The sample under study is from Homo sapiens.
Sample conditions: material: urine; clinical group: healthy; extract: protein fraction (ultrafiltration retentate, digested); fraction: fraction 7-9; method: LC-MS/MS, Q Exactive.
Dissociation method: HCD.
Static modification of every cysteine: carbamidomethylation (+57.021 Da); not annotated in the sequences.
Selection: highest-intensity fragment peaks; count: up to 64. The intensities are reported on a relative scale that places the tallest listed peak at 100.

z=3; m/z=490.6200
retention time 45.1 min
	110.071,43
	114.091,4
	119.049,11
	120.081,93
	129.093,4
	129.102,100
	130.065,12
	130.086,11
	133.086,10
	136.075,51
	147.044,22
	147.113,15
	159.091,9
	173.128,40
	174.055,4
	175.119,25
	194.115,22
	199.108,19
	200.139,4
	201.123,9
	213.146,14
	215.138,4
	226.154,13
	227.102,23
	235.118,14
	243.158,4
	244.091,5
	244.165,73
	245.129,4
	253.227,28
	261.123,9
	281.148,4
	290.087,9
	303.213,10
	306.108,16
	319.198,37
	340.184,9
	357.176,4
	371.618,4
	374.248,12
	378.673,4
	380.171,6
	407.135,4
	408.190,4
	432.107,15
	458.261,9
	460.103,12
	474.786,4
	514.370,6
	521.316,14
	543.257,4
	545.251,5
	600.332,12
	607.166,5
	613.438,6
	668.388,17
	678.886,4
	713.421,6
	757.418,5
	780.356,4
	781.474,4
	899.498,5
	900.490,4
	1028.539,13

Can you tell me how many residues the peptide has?
12 residues long.

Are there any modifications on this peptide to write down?
None.

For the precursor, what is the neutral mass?
1468.838 Da, the result of (m/z minus 1.00728) times 3.

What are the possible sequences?
LSLKEWLENIPK (90%)

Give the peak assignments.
{"129.102": "y1-H2O", "244.165": "y2", "173.128": "a2", "147.113": "y1", "226.154": "y2-H2O", "1028.539": "y8", "600.332": "y5", "130.086": "y1-NH3", "159.091": "W immonium", "201.123": "b2", "458.261": "SLKE internal", "713.421": "y6", "899.498": "y7", "757.418": "b6", "357.176": "LEN internal", "543.257": "WLEN internal", "678.886": "y11++"}

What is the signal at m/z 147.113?
m/z 147.113 represents y1, namely the last residue (K), charge 1+.

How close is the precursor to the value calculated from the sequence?
Error +6.3 ppm vs. calculated m/z 490.6169.